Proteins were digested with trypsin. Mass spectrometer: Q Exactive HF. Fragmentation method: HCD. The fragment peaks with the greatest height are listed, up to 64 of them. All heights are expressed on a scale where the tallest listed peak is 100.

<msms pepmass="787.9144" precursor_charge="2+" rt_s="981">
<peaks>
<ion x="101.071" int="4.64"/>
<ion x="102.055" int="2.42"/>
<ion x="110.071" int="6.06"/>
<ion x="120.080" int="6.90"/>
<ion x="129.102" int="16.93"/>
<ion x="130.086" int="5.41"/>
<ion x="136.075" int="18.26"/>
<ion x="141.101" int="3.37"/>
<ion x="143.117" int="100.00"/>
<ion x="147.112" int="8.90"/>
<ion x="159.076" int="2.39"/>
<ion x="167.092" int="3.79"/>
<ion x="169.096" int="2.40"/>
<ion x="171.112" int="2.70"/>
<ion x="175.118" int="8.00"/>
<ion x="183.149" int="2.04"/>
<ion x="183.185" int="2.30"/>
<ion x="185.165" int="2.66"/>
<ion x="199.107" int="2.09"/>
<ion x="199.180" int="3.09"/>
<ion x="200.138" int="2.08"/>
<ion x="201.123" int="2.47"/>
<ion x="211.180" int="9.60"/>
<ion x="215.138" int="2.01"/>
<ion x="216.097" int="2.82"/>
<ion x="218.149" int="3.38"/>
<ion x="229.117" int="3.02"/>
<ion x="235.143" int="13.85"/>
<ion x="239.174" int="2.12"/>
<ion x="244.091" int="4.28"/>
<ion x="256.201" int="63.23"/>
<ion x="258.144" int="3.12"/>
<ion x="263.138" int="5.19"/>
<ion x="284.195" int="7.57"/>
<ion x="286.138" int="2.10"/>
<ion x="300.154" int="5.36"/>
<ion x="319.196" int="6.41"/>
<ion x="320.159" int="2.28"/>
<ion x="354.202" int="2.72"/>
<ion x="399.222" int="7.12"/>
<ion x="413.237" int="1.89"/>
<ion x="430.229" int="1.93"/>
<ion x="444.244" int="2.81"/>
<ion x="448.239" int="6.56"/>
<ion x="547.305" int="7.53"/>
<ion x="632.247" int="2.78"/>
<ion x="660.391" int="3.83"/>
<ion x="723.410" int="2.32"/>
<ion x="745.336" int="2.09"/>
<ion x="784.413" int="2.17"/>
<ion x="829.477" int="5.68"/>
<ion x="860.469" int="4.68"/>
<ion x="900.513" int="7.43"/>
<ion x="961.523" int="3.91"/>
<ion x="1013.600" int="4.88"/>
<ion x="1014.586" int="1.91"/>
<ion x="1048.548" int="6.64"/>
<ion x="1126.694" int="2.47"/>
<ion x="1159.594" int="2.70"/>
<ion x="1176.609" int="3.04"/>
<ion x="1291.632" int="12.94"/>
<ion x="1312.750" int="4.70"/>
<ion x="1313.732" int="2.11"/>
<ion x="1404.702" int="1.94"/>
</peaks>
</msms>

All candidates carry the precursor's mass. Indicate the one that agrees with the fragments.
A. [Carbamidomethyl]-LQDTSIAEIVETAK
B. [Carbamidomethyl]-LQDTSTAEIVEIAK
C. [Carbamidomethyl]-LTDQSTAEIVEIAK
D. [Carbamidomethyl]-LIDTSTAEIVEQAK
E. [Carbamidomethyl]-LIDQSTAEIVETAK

E fits best. The counts of b and y ions that match are 9 for A, 4 for B, 4 for C, 9 for D and 14 for E.

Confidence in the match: good, 90%
Interpreted peaks:
- 101.071: immonium Q
- 102.055: immonium E
- 129.102: y1-H2O
- 130.086: y1-NH3
- 143.117: a1
- 147.112: y1
- 171.112: b1
- 200.138: y2-H2O
- 201.123: y2-NH3
- 216.097: QS internal
- 218.149: y2
- 229.117: ID internal
- 244.091: DQ internal
- 256.201: a2
- 284.195: b2
- 319.196: y3
- 399.222: b3
- 413.237: AEIV internal
- 430.229: y4-H2O
- 448.239: y4
- 547.305: y5
- 660.391: y6
- 860.469: y8
- 961.523: y9
- 1048.548: y10
- 1176.609: y11
- 1291.632: y12